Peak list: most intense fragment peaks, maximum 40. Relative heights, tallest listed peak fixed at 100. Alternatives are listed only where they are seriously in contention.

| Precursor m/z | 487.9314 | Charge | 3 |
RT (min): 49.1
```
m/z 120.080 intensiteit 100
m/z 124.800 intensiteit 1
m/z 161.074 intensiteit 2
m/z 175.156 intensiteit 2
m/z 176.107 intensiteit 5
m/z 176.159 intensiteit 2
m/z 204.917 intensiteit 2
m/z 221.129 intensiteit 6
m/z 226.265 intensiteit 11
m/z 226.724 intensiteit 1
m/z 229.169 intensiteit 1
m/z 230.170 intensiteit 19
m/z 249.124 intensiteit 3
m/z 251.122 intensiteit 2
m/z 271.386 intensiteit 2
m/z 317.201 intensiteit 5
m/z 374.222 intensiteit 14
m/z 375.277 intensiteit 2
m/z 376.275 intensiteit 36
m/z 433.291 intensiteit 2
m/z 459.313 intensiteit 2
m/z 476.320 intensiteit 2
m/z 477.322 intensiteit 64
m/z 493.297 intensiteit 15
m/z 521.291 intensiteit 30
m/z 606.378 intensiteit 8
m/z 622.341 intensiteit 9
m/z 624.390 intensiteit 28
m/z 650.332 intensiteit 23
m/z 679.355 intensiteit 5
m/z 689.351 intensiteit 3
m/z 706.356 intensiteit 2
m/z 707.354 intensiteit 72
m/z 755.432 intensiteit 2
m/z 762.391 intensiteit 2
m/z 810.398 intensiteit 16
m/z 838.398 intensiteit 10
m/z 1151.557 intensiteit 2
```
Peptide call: (+229.16)-SGFEGMFTK(+229.16)
Estimated probability: 99%
Mods: a TMT 6/10/11-plex tag on the N-terminus and a TMT 6/10/11-plex tag on K9 | Molecular formula: C61[13C]8H106N12[15N]2O18S | Monoisotopic mass: 1460.7739 Da | Precursor mass error: -1.1 ppm | Bonds covered: 8 of 8 | Protein: E3 SUMO-protein ligase RanBP2 (RANBP2, P49792) | Protein's organism: Homo sapiens | Order not shown by the fragments: none
Ions assigned: imm F 120.08 | internal FT-CO 221.13 | whole tag 230.17 | internal FT 249.12 | b1 317.20 | b2 374.22 | y1 376.28 | y2-H2O 459.31 | y2 477.32 | a3 493.30 | b3 521.29 | y3-H2O 606.38 | a4 622.34 | y3 624.39 | b4 650.33 | a5 679.36 | b5 707.35 | y4 755.43 | a6 810.40 | b6 838.40

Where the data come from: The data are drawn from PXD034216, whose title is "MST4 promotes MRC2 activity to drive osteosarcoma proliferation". Sample organism: Homo sapiens. Proteins were cut into peptides with trypsin. Mass spectrometer Orbitrap Fusion, fragmentation HCD.